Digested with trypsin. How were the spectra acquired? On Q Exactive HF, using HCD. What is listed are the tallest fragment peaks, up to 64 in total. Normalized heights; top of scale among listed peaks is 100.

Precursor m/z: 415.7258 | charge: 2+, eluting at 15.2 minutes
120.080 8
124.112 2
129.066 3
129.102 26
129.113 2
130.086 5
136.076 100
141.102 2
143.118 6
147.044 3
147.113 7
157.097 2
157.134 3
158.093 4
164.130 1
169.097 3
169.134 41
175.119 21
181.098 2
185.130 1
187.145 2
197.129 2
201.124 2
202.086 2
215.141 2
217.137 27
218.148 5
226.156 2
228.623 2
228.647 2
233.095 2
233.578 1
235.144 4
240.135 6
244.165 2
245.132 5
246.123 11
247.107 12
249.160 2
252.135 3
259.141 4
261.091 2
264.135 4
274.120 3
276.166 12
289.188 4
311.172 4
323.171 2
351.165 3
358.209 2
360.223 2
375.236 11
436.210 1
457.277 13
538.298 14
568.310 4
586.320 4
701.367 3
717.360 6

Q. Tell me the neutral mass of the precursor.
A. It is 829.437 Da, since (m/z − 1.00728) × 2 gives that value.

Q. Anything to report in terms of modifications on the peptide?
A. Negative.

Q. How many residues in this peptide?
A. 8 residues in total.

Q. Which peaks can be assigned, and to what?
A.
129.102,y1-H2O
130.086,y1-NH3
147.113,y1
201.124,y2-NH3
217.137,a2
218.148,y2
245.132,b2
289.188,y3
360.223,y4
457.277,y5
568.310,y6-H2O
586.320,y6
717.360,y7

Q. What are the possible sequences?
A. LMEPAAAK
Confidence: confident

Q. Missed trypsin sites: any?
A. Count: 0.

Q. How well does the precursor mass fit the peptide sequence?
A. The theoretical value, m/z 415.7257, yields a relative error of +0.3 ppm.

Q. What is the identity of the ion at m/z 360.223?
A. Identity of m/z 360.223: y4 - the last 4 residues (AAAK), charge 1+.